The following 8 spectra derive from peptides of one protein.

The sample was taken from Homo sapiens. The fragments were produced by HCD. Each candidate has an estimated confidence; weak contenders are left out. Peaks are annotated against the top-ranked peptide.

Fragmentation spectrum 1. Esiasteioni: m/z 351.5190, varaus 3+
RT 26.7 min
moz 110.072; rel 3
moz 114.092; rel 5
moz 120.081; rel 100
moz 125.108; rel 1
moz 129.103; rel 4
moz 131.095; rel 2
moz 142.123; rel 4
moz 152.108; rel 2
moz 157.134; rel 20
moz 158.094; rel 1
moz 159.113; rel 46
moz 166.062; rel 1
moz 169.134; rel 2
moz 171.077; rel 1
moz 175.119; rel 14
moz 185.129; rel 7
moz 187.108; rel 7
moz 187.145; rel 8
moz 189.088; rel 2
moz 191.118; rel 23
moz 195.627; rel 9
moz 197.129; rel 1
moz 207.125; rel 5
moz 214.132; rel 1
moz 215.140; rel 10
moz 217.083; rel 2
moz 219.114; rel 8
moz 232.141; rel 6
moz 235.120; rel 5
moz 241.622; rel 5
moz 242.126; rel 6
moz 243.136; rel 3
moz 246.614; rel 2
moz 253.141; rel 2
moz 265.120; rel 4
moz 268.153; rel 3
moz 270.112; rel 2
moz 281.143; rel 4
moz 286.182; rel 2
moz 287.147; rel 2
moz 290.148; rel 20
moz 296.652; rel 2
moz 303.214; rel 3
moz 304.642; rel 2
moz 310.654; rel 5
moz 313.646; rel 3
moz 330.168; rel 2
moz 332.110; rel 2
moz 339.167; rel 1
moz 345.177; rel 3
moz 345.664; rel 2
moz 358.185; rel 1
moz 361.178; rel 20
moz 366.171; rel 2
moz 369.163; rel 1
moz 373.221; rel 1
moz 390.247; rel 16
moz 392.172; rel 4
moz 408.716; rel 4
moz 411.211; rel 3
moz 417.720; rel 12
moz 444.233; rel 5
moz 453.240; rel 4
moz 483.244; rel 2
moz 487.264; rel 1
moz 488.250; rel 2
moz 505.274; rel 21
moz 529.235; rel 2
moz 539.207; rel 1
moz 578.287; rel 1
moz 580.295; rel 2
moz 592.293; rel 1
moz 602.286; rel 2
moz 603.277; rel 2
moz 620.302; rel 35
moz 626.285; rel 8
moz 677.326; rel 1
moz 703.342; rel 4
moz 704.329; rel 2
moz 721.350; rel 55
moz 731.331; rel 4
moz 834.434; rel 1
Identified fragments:
F immonium: 120.08
AL-CO internal: 157.13
y1-NH3: 158.09
y1: 175.12
AL internal: 185.13
LT-CO internal: 187.15
TD-CO internal: 189.09
a2: 191.12
y3++: 195.63
LT-H2O internal: 197.13
LT internal: 215.14
TD internal: 217.08
b2: 219.11
y4++: 253.14
y2: 303.21
y5++: 310.65
LTD internal: 330.17
TDD internal: 332.11
y6++: 361.18
y3-NH3: 373.22
y3: 390.25
y7-H2O++: 408.72
y7++: 417.72
y8-H2O++: 444.23
y8++: 453.24
y4-H2O: 487.26
y4-NH3: 488.25
y4: 505.27
y5-H2O: 602.29
y5-NH3: 603.28
y5: 620.30
y6-H2O: 703.34
y6-NH3: 704.33
y6: 721.35
y7: 834.43
Best hit: FALTDDSKR (99%)

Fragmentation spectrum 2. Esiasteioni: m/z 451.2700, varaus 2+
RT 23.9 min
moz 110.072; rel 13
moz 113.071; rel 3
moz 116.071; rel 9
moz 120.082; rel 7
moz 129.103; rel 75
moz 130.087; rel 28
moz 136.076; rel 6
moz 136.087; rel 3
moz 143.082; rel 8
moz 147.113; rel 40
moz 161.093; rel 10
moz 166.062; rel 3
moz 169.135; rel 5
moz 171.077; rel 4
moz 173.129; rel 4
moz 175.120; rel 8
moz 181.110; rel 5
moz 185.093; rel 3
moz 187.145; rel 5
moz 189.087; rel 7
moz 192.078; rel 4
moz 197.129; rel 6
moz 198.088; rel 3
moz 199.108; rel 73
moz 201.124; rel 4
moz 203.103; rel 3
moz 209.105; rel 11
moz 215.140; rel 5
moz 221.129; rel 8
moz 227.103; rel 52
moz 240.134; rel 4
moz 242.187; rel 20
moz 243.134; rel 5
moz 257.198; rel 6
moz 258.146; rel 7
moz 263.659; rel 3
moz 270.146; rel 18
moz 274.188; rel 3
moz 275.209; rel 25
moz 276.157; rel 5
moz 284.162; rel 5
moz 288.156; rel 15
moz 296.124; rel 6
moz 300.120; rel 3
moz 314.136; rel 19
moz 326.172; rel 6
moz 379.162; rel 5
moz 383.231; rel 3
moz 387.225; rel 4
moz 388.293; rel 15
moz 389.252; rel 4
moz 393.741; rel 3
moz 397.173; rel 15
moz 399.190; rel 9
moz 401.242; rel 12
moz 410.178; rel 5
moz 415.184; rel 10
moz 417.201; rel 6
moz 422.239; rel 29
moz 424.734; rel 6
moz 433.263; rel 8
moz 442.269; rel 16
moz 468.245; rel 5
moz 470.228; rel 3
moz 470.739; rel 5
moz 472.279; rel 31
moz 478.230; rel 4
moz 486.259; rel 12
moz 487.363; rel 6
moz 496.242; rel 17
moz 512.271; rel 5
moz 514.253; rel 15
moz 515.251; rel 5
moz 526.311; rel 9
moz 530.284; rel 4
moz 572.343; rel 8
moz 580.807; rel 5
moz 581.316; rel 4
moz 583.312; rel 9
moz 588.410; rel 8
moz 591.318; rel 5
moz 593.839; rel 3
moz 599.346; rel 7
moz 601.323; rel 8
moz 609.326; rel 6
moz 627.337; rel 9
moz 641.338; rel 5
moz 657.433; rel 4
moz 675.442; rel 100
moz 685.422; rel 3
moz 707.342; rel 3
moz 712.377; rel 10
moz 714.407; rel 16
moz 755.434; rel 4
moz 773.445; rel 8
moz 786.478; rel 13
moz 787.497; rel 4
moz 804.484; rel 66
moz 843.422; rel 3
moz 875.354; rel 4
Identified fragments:
y1-H2O: 129.10
y1-NH3: 130.09
y1: 147.11
ST-CO internal: 161.09
ST-H2O internal: 171.08
TV-CO internal: 173.13
ST internal: 189.09
a2: 199.11
TV internal: 201.12
b2: 227.10
LK internal: 242.19
y2-H2O: 257.20
STV-H2O internal: 270.15
y2: 275.21
STV internal: 288.16
b3-H2O: 296.12
b3: 314.14
y3: 388.29
y7-H2O++: 393.74
b4-H2O: 397.17
STVL internal: 401.24
b4: 415.18
ESTV internal: 417.20
prec-H2O++: 442.27
a5: 486.26
y4: 487.36
b5-H2O: 496.24
b5: 514.25
y5: 588.41
a6: 599.35
b6-H2O: 609.33
b6: 627.34
y6-H2O: 657.43
y6: 675.44
b7: 755.43
y7-H2O: 786.48
y7: 804.48
Best hit: PESTVLKK (90%)

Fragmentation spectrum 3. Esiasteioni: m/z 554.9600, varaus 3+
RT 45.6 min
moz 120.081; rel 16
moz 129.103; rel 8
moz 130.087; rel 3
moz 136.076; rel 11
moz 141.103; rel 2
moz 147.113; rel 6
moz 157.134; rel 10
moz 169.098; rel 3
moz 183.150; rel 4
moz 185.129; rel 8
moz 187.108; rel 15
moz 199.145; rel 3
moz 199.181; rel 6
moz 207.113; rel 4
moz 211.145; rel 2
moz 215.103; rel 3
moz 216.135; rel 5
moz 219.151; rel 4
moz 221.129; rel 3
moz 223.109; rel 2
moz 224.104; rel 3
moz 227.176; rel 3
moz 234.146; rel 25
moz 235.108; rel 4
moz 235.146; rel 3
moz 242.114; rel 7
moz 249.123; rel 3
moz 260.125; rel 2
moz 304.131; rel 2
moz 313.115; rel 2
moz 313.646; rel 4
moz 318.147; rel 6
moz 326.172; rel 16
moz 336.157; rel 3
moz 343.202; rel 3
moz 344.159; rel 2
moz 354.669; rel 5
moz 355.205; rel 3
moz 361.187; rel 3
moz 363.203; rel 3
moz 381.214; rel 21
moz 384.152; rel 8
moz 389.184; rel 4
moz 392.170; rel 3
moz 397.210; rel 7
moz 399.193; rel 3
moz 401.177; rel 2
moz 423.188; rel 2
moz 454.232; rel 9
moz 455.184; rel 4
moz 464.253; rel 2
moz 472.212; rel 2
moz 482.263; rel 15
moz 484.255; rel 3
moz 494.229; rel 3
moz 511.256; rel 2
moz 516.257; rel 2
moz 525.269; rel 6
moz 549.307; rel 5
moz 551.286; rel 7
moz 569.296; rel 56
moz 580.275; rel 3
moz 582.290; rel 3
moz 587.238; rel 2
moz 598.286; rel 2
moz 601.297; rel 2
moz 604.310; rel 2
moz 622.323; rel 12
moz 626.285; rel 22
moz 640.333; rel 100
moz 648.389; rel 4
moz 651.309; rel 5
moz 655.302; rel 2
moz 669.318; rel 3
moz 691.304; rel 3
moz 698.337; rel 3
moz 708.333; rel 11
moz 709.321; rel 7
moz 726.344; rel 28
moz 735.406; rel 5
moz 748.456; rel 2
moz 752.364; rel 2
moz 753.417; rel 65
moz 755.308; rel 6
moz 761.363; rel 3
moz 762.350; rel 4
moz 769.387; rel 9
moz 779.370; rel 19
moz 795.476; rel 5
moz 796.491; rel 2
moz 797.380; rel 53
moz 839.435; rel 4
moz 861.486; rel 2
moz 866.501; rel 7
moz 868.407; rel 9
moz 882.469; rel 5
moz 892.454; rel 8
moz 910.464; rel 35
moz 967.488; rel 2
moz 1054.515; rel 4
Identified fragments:
F immonium: 120.08
y1-H2O: 129.10
y1-NH3: 130.09
a2: 141.10
y1: 147.11
AI-CO internal: 157.13
b2: 169.10
PL-CO internal: 183.15
AI internal: 185.13
IL-CO internal: 199.18
FS-CO internal: 207.11
PL internal: 211.15
y2-H2O: 216.14
TF-CO internal: 221.13
IL internal: 227.18
y2: 234.15
FS internal: 235.11
AST-H2O internal: 242.11
TF internal: 249.12
AST internal: 260.13
STF-H2O internal: 318.15
PLD internal: 326.17
STF internal: 336.16
y3-H2O: 363.20
y3: 381.21
b4: 397.21
STFS internal: 423.19
PLDQ internal: 454.23
y4-H2O: 464.25
y4: 482.26
PLDQG internal: 511.26
b5: 525.27
y5-H2O: 551.29
y5: 569.30
b6: 582.29
PLDQGS internal: 598.29
y6-H2O: 622.32
y6: 640.33
b7-H2O: 651.31
b7: 669.32
b8-H2O: 708.33
b8-NH3: 709.32
b8: 726.34
y7-H2O: 735.41
y7: 753.42
a9: 769.39
b9-H2O: 779.37
b9: 797.38
y8: 866.50
a10: 882.47
b10-H2O: 892.45
b10: 910.46
Best hit: APLDQGSGAILASTFSK (90%)

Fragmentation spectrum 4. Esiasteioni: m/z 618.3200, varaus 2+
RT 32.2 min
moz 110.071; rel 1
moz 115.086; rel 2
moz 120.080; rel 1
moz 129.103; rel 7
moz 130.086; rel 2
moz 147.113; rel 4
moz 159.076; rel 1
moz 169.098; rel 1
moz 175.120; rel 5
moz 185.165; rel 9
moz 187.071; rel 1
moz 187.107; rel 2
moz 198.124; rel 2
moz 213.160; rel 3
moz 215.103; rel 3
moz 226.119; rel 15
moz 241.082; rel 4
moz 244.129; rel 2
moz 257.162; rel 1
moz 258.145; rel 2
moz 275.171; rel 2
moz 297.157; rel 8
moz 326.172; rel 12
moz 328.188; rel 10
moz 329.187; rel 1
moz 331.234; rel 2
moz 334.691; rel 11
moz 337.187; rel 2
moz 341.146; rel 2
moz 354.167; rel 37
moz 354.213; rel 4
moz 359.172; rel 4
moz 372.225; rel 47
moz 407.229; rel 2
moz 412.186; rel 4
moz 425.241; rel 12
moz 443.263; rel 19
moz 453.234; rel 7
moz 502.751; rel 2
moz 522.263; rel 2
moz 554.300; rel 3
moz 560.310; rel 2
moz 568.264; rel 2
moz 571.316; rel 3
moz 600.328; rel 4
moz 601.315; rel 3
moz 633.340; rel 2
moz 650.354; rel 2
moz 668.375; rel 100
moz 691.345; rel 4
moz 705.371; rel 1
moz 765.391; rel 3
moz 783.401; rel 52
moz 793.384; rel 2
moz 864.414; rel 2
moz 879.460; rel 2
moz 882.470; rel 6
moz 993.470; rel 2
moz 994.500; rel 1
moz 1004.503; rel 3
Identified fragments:
y1-H2O: 129.10
y1-NH3: 130.09
y1: 147.11
AP internal: 169.10
LV-CO internal: 185.17
VD-CO internal: 187.11
PQ-CO internal: 198.12
LV internal: 213.16
VD internal: 215.10
PQ internal: 226.12
b2: 241.08
y2-H2O: 257.16
y2-NH3: 258.15
y2: 275.17
PQA internal: 297.16
a3: 326.17
LVD internal: 328.19
y6++: 334.69
DPQ internal: 341.15
b3: 354.17
y3-H2O: 354.21
y3: 372.23
DPQA internal: 412.19
a4: 425.24
y4: 443.26
b4: 453.23
y5-NH3: 554.30
b5: 568.26
y5: 571.32
y6: 668.38
y7-H2O: 765.39
y7: 783.40
b8: 864.41
y8: 882.47
Best hit: (-17.03)-QELVDPQAPQK (99%)

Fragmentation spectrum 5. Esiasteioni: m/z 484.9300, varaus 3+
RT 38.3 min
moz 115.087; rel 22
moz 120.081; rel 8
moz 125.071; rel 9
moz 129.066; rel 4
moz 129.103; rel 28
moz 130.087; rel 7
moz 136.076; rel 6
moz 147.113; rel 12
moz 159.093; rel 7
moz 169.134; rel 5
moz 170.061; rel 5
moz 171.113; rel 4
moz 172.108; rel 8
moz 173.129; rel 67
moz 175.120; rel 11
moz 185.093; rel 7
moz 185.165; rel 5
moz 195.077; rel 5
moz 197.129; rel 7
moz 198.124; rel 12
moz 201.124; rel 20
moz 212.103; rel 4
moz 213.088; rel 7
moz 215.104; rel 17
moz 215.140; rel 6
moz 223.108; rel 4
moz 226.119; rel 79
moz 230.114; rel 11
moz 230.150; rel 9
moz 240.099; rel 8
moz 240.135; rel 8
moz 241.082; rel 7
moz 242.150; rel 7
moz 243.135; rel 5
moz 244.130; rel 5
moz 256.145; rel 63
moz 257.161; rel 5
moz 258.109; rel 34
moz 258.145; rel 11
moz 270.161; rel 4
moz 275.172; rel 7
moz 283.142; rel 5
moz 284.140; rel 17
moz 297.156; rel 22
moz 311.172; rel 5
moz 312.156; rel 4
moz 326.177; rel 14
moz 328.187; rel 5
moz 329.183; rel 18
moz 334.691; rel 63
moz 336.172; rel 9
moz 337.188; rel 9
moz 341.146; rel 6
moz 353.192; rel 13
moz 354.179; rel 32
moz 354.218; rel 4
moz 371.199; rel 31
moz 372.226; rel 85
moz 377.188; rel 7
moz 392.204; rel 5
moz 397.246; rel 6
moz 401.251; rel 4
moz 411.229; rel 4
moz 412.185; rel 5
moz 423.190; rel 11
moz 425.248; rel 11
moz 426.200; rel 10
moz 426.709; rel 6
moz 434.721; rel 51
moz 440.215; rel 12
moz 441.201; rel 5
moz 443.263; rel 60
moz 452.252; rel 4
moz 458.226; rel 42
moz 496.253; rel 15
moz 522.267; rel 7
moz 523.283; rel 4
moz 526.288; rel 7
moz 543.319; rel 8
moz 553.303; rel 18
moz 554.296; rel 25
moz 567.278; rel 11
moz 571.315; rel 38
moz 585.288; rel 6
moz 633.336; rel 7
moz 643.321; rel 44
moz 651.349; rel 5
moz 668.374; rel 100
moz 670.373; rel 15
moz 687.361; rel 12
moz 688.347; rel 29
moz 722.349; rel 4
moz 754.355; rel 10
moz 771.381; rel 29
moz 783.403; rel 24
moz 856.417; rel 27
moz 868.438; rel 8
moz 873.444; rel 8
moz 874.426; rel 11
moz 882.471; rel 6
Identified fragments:
y1-H2O: 129.10
y1-NH3: 130.09
y1: 147.11
a2: 173.13
DP-CO internal: 185.09
PQ-CO internal: 198.12
b2: 201.12
DP internal: 213.09
VD internal: 215.10
EL-CO internal: 215.14
PQ internal: 226.12
QE-CO internal: 230.11
QE-H2O internal: 240.10
LQ internal: 242.15
EL internal: 243.14
y2-H2O: 257.16
QE internal: 258.11
y2-NH3: 258.15
y2: 275.17
PQA internal: 297.16
b3-H2O: 311.17
b3-NH3: 312.16
y6-NH3++: 326.18
LVD internal: 328.19
b3: 329.18
y6++: 334.69
DPQ internal: 341.15
y3: 372.23
y7++: 392.20
DPQA internal: 412.19
b4-H2O: 440.22
b4-NH3: 441.20
y4: 443.26
b4: 458.23
PQAPQ internal: 522.27
a5: 543.32
b5-H2O: 553.30
y5-NH3: 554.30
b5: 571.32
y6-NH3: 651.35
y6: 668.37
b6: 670.37
y7: 783.40
Best hit: SLQELVDPQAPQK (99%)

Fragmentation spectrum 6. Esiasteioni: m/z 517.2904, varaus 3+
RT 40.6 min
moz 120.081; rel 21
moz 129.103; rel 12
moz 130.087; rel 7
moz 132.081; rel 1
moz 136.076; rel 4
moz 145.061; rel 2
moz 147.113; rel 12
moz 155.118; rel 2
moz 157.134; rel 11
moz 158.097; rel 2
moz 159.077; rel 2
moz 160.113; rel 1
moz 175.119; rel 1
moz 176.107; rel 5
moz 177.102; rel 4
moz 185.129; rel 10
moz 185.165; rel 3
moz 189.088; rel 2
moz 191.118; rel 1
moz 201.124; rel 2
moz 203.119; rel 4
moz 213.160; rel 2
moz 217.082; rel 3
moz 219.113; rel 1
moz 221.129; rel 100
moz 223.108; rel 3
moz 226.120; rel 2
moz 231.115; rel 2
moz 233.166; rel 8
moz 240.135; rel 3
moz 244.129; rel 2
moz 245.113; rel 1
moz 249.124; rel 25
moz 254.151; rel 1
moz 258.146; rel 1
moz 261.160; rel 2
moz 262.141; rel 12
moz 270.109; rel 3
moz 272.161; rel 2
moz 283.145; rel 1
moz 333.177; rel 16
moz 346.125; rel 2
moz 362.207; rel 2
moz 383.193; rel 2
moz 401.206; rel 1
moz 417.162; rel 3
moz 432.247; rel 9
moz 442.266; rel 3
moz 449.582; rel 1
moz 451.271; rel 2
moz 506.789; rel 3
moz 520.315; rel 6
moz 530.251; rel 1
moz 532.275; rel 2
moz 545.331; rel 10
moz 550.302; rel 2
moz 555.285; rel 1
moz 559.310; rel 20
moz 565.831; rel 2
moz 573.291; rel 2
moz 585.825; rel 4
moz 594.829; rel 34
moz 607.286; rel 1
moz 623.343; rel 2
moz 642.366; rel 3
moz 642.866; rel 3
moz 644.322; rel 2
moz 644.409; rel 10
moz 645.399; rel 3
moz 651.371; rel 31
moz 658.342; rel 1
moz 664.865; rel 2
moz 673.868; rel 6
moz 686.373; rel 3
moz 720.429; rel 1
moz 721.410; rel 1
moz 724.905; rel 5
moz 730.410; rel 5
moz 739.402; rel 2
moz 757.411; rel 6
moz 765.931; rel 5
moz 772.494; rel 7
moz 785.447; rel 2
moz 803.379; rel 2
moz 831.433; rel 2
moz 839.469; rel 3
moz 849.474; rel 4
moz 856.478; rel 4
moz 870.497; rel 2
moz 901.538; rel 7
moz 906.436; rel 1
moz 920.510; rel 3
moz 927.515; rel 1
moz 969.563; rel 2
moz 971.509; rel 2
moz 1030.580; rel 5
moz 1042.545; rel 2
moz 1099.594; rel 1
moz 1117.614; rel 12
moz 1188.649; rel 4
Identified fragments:
F immonium: 120.08
y1-H2O: 129.10
y1-NH3: 130.09
y1: 147.11
IA-CO internal: 157.13
AS internal: 159.08
IA internal: 185.13
VL-CO internal: 185.17
SE-CO internal: 189.09
VL internal: 213.16
SE internal: 217.08
a2: 221.13
b2-H2O: 231.12
FI-CO internal: 233.17
EK-H2O internal: 240.14
y2-H2O: 244.13
y2-NH3: 245.11
b2: 249.12
IAS-H2O internal: 254.15
EK internal: 258.15
FI internal: 261.16
y2: 262.14
IAS internal: 272.16
y3: 333.18
SEE internal: 346.13
b3: 362.21
IASE internal: 401.21
ASEE internal: 417.16
y4: 432.25
y8-H2O++: 442.27
y8++: 451.27
y9-H2O++: 506.79
y5: 545.33
y10-H2O++: 550.30
y10++: 559.31
y11-H2O++: 585.83
y11++: 594.83
y12-H2O++: 642.37
y12-H2O++ 13C: 642.87
y12++: 651.37
y13++: 724.91
y7: 772.49
y8: 901.54
y9: 1030.58
y10-H2O: 1099.59
y10: 1117.61
y11: 1188.65
Best hit: TFIASEEKVLVADK (99%)

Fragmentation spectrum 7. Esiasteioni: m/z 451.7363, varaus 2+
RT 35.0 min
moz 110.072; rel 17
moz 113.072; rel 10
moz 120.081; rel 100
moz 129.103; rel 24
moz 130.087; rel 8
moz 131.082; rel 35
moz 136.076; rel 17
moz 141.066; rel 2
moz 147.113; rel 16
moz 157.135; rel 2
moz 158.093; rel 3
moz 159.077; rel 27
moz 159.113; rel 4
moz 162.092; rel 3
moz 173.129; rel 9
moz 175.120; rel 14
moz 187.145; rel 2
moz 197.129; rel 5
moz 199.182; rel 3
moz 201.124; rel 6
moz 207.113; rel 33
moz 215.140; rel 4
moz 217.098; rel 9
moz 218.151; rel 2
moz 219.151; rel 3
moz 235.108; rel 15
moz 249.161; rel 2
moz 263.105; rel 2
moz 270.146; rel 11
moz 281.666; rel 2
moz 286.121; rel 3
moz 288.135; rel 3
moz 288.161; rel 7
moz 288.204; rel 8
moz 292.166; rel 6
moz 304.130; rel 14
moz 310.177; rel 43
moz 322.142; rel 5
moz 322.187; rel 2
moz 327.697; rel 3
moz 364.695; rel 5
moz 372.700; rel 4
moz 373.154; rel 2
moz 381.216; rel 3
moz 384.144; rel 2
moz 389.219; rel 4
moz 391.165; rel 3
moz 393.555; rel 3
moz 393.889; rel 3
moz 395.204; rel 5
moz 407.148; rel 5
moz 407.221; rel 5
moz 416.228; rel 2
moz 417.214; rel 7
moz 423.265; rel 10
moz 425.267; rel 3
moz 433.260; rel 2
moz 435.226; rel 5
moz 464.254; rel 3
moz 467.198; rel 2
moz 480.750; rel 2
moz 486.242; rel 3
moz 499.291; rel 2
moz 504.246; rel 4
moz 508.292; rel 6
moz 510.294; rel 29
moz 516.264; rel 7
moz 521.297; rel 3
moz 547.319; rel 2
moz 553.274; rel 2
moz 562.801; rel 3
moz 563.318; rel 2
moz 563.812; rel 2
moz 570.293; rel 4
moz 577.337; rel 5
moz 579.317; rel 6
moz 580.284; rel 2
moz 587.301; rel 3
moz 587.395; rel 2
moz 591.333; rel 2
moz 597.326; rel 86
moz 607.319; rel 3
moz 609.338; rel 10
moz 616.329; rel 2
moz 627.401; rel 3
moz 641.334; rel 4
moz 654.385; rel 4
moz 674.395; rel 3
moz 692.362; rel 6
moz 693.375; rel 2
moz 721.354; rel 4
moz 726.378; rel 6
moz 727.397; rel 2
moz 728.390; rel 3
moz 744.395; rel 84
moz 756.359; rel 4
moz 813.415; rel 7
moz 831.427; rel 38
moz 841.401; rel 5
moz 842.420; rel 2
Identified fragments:
F immonium: 120.08
y1-H2O: 129.10
y1-NH3: 130.09
a2: 131.08
Y immonium: 136.08
b2-H2O: 141.07
y1: 147.11
b2: 159.08
SL-CO internal: 173.13
SL internal: 201.12
SF-CO internal: 207.11
SF-H2O internal: 217.10
SF internal: 235.11
b3-H2O: 288.14
y2-H2O: 292.17
SFS-H2O internal: 304.13
y2: 310.18
SFS internal: 322.14
y6++: 372.70
y3: 423.27
FSSL internal: 435.23
y4: 510.29
y5-H2O: 579.32
y5: 597.33
y6-H2O: 726.38
y6: 744.40
b7: 756.36
y7-H2O: 813.42
y7: 831.43
Best hit: ASFSSLYK (99%)

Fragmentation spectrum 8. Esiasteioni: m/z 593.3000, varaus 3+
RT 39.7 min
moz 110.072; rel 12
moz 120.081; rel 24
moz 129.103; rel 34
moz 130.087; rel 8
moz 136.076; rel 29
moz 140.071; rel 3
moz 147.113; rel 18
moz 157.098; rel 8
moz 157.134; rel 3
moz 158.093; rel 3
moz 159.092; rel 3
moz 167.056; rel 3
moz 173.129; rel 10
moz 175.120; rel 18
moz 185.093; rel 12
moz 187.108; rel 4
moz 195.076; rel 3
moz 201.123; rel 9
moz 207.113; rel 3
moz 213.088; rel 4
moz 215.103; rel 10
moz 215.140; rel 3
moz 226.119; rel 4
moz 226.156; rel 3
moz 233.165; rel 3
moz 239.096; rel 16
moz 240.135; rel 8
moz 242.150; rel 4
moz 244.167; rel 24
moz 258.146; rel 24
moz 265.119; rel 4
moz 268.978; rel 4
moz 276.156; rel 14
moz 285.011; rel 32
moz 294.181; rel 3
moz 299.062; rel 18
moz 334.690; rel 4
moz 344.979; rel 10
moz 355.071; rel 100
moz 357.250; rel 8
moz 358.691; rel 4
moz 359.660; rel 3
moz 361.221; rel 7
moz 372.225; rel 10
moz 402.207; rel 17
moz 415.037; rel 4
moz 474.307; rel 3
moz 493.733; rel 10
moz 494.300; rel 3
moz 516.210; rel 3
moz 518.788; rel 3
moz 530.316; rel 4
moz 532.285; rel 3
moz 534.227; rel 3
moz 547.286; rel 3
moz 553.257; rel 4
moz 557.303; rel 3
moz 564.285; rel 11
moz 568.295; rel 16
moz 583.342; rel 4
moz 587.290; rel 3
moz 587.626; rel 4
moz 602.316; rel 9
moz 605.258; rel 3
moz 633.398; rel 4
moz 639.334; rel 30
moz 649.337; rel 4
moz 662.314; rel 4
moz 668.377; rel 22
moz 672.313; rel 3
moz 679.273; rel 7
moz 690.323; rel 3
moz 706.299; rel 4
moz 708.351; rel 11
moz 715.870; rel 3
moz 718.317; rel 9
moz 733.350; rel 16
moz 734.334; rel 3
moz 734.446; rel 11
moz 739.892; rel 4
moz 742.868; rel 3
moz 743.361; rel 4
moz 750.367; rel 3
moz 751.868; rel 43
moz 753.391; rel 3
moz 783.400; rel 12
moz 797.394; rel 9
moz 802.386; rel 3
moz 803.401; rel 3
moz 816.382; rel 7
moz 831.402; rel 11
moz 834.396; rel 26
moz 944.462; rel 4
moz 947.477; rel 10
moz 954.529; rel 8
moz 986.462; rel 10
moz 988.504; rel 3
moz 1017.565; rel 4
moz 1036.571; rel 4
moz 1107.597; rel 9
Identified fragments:
F immonium: 120.08
y1-H2O: 129.10
y1-NH3: 130.09
y1: 147.11
a2: 157.10
b2: 185.09
y2-H2O: 258.15
y2: 276.16
b6++: 359.66
DRDE internal: 516.21
y4: 547.29
y14+++: 564.29
prec-H2O+++: 587.29
prec-NH3+++: 587.63
y5: 662.31
a6: 690.32
b6: 718.32
y6: 733.35
y12++: 739.89
b13-H2O++: 742.87
b13-NH3++: 743.36
b13++: 751.87
y13++: 797.39
a7: 803.40
b14++: 816.38
b7: 831.40
y7: 834.40
y8: 947.48
Best hit: SPDDRFILTADRDEK (99%)

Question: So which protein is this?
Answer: tRNA (guanine-N(7)-)-methyltransferase non-catalytic subunit WDR4 (WDR4, P57081).

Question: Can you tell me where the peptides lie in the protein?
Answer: APLDQGSGAILASTFSK (55-71), FALTDDSKR (76-84), TFIASEEKVLVADK (109-122), SPDDRFILTADRDEK (154-168), SLQELVDPQAPQK (231-243), QELVDPQAPQK (233-243), PESTVLKK (328-335), ASFSSLYK (355-362).

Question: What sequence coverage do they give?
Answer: Out of 412 residues, 84; that is 20%.